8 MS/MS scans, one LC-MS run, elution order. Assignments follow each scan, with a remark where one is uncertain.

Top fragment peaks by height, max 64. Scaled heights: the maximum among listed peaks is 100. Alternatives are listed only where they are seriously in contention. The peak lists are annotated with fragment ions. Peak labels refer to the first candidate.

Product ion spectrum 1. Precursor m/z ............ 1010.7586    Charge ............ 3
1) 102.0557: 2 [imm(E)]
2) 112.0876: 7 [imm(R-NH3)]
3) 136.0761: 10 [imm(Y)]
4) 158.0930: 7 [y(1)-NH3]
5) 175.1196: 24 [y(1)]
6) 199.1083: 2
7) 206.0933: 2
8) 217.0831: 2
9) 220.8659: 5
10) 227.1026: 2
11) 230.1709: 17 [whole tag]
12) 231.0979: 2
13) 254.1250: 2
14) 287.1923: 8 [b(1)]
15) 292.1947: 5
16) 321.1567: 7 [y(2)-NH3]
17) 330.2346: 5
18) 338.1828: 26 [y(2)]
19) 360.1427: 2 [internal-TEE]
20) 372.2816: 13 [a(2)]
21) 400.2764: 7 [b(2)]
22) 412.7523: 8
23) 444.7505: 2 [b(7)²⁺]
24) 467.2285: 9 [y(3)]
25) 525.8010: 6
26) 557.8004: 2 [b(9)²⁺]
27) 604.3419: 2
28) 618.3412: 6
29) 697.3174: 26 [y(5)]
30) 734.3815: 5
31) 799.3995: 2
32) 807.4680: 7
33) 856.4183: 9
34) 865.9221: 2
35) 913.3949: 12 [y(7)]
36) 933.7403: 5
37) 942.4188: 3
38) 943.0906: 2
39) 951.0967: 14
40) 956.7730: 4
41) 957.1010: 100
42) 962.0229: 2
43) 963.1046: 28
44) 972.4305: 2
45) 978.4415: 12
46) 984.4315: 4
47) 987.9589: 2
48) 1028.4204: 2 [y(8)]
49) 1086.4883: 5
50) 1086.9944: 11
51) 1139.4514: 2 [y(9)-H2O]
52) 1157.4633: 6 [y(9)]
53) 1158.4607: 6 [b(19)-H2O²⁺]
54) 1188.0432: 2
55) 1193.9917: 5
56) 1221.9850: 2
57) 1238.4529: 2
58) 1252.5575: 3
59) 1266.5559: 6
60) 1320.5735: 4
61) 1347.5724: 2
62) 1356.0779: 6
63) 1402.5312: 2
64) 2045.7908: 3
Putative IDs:
#1 [TMT6plex]-GLM[Oxidation]AGGRPEGQY[Phospho]SEDEDTDTEEYR | 50%
#2 [TMT6plex]-GLM[Oxidation]AGGRPEGQYS[Phospho]EDEDTDTEEYR | 50%
Species: Mus musculus

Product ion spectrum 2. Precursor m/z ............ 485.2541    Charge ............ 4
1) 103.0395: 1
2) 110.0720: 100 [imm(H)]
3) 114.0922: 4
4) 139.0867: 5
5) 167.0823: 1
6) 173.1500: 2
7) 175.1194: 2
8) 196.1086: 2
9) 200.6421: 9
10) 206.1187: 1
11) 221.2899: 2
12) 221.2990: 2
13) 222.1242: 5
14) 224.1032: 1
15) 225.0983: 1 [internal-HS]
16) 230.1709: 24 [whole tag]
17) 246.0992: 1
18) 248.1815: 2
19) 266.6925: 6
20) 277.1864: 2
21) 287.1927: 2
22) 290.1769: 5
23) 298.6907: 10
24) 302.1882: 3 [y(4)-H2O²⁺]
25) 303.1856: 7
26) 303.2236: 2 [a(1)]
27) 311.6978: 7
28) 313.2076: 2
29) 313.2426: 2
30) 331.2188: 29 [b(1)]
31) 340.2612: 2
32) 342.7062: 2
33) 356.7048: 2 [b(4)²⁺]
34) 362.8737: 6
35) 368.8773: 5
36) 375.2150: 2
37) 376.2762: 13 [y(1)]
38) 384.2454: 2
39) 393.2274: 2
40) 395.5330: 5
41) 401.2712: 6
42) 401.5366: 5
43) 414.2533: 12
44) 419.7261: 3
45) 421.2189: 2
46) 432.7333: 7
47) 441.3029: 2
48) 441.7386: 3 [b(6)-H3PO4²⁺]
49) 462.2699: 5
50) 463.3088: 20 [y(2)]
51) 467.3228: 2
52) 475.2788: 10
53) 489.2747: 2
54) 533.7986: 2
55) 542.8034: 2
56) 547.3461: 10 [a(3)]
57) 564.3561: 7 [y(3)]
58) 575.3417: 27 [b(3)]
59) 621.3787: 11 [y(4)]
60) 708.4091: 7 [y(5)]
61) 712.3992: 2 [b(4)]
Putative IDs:
#1 [TMT6plex]-TPFHTS[Phospho]LHSGTSK[TMT6plex] | 60%
#2 [TMT6plex]-TPFHT[Phospho]SLHSGTSK[TMT6plex] | 40%
Species: Mus musculus

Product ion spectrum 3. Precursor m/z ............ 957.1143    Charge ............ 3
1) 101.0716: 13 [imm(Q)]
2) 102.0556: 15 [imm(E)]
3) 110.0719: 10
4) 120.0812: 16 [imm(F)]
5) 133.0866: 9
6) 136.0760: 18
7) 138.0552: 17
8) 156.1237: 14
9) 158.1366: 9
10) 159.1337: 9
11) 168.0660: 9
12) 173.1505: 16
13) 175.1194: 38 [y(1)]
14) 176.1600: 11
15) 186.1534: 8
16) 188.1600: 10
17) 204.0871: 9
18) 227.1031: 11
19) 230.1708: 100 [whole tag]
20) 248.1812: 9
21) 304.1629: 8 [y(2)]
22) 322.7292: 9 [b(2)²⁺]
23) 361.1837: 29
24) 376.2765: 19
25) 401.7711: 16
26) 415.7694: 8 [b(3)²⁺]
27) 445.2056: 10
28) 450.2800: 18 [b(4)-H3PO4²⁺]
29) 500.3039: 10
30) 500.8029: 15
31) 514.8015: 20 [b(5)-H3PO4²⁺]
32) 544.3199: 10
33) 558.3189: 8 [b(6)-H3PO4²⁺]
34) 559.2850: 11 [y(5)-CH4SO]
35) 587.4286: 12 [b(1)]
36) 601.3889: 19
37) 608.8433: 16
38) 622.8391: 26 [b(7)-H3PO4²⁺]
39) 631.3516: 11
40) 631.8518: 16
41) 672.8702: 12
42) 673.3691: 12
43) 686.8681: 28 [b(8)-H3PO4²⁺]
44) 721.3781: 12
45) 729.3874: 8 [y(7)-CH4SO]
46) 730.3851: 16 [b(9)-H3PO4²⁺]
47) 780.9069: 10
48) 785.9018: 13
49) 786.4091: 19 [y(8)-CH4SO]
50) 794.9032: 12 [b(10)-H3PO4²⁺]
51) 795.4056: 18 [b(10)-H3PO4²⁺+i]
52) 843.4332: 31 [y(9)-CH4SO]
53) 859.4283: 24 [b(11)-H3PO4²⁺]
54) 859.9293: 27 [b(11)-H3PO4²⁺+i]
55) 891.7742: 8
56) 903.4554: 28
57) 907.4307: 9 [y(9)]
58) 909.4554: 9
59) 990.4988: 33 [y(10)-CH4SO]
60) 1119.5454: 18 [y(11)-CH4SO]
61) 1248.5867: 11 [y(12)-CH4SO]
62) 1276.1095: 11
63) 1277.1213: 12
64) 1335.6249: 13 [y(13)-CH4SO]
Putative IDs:
#1 [TMT6plex]-K[TMT6plex]GWS[Phospho]ESEQSEEFGGGIATM[Oxidation]ER | 98%
Theoretical neutral mass: 2868.3043 Da
Mass error: +5.8 ppm
Share of listed intensity explained: 55%
Backbone bonds with an ion: 6 of 20
Species: Mus musculus
Order not shown by the fragments: S4-F12, G13-M19

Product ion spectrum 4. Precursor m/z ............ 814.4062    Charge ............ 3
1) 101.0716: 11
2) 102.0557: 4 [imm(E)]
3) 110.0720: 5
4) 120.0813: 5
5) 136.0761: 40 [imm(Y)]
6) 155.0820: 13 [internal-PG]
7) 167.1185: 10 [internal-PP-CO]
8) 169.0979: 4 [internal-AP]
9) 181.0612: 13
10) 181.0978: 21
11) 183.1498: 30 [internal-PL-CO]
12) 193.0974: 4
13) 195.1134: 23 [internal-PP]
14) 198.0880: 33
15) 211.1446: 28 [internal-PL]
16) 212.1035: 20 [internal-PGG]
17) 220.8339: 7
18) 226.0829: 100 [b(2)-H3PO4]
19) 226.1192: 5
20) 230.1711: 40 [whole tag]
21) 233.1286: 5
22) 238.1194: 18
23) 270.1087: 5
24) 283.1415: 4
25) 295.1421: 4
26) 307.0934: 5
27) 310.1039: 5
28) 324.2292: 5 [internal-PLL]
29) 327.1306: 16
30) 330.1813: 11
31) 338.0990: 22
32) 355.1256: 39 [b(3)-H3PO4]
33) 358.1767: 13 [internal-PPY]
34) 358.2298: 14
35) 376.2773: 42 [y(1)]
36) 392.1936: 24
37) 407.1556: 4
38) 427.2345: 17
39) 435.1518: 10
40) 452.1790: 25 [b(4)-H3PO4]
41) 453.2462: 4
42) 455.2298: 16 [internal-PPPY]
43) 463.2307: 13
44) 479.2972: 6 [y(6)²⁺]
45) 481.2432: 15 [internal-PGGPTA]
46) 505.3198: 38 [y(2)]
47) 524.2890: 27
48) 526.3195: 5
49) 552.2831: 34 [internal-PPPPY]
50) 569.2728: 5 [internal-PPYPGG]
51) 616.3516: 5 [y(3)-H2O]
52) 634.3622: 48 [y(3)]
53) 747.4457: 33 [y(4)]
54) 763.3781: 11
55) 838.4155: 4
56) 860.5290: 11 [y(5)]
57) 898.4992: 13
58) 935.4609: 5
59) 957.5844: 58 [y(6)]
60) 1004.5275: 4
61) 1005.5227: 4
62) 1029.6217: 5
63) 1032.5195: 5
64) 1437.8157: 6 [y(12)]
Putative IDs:
#1 [Acetyl]-S[Phospho]NEPPPPYPGGPTAPLLEEK[TMT6plex] | 95%
Theoretical neutral mass: 2440.1766 Da
Mass error: +8.3 ppm
Share of listed intensity explained: 66%
Backbone bonds with an ion: 7 of 19
Species: Mus musculus
Order not shown by the fragments: S1-Y8, P9-A14

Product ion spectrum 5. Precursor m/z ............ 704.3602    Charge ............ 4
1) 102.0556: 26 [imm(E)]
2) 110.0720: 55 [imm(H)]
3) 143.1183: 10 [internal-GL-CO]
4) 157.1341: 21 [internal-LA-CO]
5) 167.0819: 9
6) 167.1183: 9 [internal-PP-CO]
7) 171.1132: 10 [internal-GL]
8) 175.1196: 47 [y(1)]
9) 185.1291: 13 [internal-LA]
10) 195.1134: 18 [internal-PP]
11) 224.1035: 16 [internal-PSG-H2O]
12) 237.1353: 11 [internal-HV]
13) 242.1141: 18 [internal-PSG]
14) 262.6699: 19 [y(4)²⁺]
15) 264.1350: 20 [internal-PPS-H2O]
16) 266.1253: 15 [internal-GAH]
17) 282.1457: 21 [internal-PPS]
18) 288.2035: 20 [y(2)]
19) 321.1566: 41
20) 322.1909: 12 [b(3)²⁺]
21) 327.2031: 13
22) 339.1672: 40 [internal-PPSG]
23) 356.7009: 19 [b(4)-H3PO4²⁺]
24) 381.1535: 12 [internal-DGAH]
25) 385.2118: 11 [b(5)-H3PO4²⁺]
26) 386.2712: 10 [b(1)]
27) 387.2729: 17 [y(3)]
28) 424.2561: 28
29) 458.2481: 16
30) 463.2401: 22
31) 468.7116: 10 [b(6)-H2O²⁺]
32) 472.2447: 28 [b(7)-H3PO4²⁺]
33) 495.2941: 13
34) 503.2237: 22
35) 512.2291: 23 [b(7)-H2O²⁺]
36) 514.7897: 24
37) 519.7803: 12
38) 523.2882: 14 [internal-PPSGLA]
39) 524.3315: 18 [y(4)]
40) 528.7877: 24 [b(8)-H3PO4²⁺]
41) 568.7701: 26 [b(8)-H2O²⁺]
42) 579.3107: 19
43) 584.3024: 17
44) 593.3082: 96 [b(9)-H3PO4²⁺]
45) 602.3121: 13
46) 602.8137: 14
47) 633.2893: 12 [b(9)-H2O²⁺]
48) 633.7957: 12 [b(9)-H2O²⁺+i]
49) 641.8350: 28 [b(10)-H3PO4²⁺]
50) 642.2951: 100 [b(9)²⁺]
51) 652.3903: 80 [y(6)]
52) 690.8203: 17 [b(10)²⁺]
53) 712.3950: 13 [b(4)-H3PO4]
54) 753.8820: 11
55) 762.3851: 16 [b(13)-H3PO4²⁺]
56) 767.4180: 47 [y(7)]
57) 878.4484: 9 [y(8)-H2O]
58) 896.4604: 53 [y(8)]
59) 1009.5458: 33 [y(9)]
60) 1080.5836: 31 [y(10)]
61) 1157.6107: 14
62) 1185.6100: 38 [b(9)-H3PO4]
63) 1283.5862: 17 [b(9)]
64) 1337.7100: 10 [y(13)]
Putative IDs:
#1 [TMT6plex]-RQES[Phospho]GSSLEPPSGLALEDGAHVLR | 95%
Theoretical neutral mass: 2813.3912 Da
Mass error: +7.3 ppm
Share of listed intensity explained: 81%
Backbone bonds with an ion: 14 of 23
Species: Mus musculus
Order not shown by the fragments: Q2-E3, S4-E9, S12-L14, G19-A20

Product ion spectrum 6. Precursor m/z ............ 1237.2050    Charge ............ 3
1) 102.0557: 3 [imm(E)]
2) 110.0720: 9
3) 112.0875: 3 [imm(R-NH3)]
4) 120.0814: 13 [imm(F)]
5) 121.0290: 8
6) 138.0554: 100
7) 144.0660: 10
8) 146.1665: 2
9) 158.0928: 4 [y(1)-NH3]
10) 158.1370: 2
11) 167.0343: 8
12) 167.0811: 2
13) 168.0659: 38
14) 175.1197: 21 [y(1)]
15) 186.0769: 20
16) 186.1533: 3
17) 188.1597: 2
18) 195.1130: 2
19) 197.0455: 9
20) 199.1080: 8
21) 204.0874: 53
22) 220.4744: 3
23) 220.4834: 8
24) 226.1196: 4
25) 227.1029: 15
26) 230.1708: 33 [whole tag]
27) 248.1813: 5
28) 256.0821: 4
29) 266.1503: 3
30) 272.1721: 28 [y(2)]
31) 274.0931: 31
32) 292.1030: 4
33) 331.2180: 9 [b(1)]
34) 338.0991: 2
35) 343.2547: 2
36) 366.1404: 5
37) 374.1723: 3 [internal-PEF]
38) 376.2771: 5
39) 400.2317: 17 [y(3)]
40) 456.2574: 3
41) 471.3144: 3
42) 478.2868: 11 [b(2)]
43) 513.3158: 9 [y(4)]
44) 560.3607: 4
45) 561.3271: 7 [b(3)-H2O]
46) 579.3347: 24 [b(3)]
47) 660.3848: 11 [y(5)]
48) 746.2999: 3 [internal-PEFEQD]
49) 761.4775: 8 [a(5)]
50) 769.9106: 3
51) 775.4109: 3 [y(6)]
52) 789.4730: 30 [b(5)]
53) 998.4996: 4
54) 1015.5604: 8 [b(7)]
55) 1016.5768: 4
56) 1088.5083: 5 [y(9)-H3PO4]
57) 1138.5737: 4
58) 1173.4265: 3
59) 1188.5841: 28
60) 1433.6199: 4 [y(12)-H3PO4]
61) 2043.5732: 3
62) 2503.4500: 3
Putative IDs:
#1 [TMT6plex]-TFTPLPEFEQDEDDGEVTEDS[Phospho]DEDFIQPR | 85%
Theoretical neutral mass: 3708.5719 Da
Mass error: +5.7 ppm
Share of listed intensity explained: 37%
Backbone bonds with an ion: 11 of 28
Species: Mus musculus
Order not shown by the fragments: P4-L5, P6-E7, F8-E23

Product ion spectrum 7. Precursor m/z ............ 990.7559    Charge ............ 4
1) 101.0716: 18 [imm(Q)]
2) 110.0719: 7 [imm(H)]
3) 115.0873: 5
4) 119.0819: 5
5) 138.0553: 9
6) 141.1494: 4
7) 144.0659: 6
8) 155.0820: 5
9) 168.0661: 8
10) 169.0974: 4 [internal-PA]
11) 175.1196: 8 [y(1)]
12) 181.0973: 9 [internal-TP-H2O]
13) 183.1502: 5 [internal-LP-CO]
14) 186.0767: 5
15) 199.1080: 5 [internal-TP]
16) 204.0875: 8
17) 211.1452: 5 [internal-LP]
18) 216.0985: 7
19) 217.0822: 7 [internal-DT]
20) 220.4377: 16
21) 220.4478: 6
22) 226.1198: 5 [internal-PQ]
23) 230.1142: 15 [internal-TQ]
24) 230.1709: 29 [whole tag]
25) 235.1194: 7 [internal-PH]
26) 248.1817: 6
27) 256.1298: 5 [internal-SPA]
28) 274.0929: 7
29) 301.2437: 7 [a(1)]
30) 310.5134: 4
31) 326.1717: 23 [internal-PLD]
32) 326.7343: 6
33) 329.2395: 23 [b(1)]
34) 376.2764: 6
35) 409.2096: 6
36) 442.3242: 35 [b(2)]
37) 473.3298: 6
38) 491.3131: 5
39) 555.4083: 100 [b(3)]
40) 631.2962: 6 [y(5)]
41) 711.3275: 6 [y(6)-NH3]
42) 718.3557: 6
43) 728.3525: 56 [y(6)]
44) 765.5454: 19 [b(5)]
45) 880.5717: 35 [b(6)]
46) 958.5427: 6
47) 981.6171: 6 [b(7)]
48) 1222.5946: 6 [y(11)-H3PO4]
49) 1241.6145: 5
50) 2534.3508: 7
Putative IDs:
#1 [TMT6plex]-VLLPLDTQALSDTPQTPHDSPALPTVNT[Phospho]PPC[Carbamidomethyl]QAR | 30%
#2 [TMT6plex]-VLLPLDTQALSDTPQTPHDSPALPT[Phospho]VNTPPC[Carbamidomethyl]QAR | 15%
#3 [TMT6plex]-VLLPLDTQALSDTPQTPHDS[Phospho]PALPTVNTPPC[Carbamidomethyl]QAR | 15%
#4 [TMT6plex]-VLLPLDTQALSDTPQT[Phospho]PHDSPALPTVNTPPC[Carbamidomethyl]QAR | 10%

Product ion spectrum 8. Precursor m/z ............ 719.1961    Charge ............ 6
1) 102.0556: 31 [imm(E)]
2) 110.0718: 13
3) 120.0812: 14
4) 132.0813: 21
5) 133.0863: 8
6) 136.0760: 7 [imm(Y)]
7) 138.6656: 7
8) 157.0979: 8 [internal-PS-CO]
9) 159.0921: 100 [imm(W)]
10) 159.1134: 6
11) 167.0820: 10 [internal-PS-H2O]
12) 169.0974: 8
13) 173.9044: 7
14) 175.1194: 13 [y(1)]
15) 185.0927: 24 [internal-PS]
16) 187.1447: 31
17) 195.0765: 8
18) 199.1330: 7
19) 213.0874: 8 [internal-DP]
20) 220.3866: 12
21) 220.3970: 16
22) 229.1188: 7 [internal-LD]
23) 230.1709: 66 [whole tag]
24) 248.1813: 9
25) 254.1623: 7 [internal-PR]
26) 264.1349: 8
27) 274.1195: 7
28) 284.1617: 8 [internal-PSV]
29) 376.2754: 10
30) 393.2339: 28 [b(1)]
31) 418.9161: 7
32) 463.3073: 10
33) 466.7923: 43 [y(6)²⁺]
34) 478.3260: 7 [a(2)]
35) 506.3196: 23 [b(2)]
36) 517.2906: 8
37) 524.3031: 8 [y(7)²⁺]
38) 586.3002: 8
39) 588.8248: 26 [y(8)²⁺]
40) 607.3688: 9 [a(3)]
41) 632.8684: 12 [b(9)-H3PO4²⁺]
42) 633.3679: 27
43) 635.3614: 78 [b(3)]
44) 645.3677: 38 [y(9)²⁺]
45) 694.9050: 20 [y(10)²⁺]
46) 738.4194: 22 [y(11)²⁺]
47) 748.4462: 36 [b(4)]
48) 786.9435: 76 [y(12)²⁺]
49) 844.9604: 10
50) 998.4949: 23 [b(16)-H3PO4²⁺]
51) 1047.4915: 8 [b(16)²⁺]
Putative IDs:
#1 [TMT6plex]-YLELPPRPS[Phospho]PESSESDWETLDPSVLEDASLK[TMT6plex]ER | 80%

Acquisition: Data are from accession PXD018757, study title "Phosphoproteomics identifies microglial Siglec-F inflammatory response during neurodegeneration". Taxonomy: Mus musculus. The sample: method: TMT labelled, phosphopeptide enrichment, LC-MS/MS. Enzymatic digestion was performed using trypsin. Precursor fragmentation: HCD.